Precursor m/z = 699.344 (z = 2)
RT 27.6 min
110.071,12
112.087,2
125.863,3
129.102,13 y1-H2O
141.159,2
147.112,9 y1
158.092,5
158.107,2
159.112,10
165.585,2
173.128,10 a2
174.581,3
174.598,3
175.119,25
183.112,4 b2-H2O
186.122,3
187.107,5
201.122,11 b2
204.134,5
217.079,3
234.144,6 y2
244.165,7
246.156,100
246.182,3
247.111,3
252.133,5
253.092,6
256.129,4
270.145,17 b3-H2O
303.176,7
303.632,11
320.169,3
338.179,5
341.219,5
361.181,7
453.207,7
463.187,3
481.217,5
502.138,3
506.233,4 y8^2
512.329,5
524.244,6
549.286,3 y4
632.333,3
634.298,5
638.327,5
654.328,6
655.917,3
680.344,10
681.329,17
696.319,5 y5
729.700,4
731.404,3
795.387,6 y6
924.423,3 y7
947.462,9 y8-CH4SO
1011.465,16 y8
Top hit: ISSVSEVM[+15.9949]K[+58.0055]ESK (75%)
Neutral mass: 1396.673 Da

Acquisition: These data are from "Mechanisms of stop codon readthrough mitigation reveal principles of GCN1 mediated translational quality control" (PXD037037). The study's record names Caenorhabditis elegans and Homo sapiens. The enzyme used for digestion was trypsin. The fragmentation method was HCD, and the measurements were made on Q Exactive HF.